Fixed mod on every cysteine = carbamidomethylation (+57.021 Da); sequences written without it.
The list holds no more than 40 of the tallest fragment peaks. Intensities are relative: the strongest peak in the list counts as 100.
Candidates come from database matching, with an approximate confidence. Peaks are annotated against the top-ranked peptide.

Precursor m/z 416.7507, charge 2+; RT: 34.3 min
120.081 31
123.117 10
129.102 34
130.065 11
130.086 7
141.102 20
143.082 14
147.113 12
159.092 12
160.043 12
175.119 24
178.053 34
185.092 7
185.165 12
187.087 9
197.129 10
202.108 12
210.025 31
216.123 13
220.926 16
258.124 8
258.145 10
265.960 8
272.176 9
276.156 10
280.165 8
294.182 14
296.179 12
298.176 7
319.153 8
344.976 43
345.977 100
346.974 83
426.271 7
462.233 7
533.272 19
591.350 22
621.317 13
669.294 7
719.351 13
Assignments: y2 +KF = 294.182; y5 +PSI = 591.350; y5++ = 296.179; b2 +AA = 143.082; immonium F = 120.081
Candidates, best first:
1) AAVPSIKF: 0.35
Precursor neutral mass: 831.487 Da

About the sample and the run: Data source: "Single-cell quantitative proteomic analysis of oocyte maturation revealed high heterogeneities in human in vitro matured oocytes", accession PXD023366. Sample organism: Homo sapiens. Recorded for this sample: material: oocyte (single cell); time: germinal vesicle stage; treatment: none (immature). Digest: trypsin. Fragmentation: HCD; instrument: Q Exactive HF.